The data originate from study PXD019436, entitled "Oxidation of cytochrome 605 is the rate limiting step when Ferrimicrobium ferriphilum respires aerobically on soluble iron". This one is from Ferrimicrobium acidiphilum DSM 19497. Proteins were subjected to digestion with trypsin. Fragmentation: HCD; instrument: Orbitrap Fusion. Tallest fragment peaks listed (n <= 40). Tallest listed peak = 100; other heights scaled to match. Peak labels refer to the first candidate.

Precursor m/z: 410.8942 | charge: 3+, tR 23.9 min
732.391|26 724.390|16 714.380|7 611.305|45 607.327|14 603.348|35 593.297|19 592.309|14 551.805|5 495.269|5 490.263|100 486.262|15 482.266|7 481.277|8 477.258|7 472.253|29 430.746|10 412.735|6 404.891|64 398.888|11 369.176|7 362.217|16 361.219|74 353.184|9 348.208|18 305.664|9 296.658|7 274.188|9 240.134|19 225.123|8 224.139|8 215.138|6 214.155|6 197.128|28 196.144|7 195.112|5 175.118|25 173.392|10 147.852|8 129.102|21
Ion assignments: 490.263 y_4; 361.219 y_3; 404.891 p-H2O+++; 611.305 b_5-NH3; 603.348 y_5; 472.253 y_4-H2O; 732.391 y_6; 175.118 y_1; 724.390 b_6-NH3; 486.262 y_8-H2O++; 430.746 y_7++; 305.664 b_5-H2O++; 353.184 b_3-H2O; 274.188 y_2; 481.277 b_4-H2O; 225.123 b_2-NH3; 224.139 b_2-H2O; 714.380 y_6-H2O; 482.266 b_4-NH3; 214.155 a_2; 551.805 y_9++; 495.269 y_8++
Ranked matches:
1. QLEKEIQ[+0.9840]SVR, 0.99
Calculated monoisotopic mass: 1229.6616 Da; Matched intensity: 70%; Protein: DNA-directed RNA polymerase subunit beta' (rpoC, A0A0D8FX28); Position in protein: 207-216; Organism: Ferrimicrobium acidiphilum; Precursor neutral mass: 1229.661 Da; Order taken from the database: none